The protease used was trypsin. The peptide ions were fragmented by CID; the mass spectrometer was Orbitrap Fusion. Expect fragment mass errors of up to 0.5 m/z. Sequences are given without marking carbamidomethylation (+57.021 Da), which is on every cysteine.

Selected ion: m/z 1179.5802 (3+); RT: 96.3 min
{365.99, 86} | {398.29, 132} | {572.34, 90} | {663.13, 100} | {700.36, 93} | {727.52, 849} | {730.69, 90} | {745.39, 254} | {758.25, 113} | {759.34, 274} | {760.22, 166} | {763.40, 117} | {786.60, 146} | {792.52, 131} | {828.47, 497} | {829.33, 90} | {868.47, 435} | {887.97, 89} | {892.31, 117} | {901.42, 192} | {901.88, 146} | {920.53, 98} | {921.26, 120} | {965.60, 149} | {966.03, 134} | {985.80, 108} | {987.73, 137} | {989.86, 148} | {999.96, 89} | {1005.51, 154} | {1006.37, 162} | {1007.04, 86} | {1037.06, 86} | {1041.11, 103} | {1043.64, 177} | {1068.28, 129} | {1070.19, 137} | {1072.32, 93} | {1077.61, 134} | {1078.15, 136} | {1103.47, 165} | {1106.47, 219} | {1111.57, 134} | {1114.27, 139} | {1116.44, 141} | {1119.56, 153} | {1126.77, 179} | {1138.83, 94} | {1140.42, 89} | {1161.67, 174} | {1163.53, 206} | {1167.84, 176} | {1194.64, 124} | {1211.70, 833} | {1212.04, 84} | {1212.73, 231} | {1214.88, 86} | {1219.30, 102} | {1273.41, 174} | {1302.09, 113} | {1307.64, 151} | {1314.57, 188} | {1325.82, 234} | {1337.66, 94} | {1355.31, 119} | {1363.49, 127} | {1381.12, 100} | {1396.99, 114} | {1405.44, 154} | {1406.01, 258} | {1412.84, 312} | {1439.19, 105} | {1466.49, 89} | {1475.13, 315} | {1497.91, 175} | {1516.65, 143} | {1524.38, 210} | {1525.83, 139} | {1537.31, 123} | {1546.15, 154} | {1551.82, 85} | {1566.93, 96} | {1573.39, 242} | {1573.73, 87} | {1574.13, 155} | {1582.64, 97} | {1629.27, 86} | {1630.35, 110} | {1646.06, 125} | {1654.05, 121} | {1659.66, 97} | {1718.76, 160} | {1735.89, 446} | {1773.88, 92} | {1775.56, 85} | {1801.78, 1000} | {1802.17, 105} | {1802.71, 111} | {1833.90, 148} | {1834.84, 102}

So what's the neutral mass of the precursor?
Subtract 1.00728 from the m/z and multiply the result by 3: 3535.719 Da.

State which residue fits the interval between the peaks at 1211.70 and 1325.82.
Measured gap 114.12 versus residue mass 114.04: a match to asparagine (N).

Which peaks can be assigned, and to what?
m/z 727.52: y7
m/z 828.47: y8 +T
m/z 1043.64: y10 +SQ
m/z 1211.70: y12 +PA
m/z 1325.82: y13 +N
m/z 1412.84: y14 +S
m/z 1525.83: y15 +L
m/z 1735.89: y17 +PI
m/z 868.47: y17^2
m/z 1103.47: y22^2
m/z 1302.09: y26^2
m/z 1337.66: y27^2 +A
m/z 1381.12: y28^2 +S
m/z 1475.13: y30^2 +ST
m/z 1573.39: y32^2 +PV
m/z 1630.35: y33^2 +N
m/z 1801.78: b18
m/z 901.42: b18^2
m/z 1355.31: b27^2
m/z 1406.01: b28^2 +T
m/z 1194.64: y12-NH3
m/z 1314.57: b13-H2O
m/z 829.33: y8+i

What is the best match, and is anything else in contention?
NYNPVSTSAGM(+15.99)GHLEAGVPILSNPASQTPALDVGR
Confidence: 99%

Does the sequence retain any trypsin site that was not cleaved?
No.

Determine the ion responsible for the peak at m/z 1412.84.
What appears at m/z 1412.84 is y14, namely the last 14 residues (SNPASQTPALDVGR), charge 1+.

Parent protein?
Uncharacterized protein (AB1Y20_022619, A0AB34JK58), residues 28 to 62.